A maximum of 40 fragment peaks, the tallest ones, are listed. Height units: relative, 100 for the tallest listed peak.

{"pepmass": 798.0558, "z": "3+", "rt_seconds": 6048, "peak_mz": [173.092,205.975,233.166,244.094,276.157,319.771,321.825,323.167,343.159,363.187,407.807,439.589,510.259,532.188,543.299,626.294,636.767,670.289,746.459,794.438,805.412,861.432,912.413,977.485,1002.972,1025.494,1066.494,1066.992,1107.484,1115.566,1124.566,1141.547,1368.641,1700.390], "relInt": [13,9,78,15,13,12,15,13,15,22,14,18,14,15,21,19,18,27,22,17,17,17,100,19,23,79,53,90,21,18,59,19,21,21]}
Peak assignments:
276.157: y2
363.187: y3
510.259: y4
670.289: y5
912.413: y7
1066.494: y17++
805.412: b6
1025.494: b8
1124.566: b9
173.092: y3-H2O++
626.294: y10-NH3++
233.166: a2
244.094: int QD
1066.992: y17++ isotope
Best match: FLQEMRGYVQDLLEC[+57.0215]FSEK
ID confidence: 90%
Close rivals: none
Monoisotopic mass: 2391.1239 Da
Error: +9.0 ppm
Share of listed intensity explained: 63%
From protein: PAX3- and PAX7-binding protein 1 (PAXBP1, Q9Y5B6)
Measured neutral mass: 2391.146 Da

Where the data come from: Source organism: Homo sapiens. Enzyme: trypsin. How were the ions fragmented? By HCD.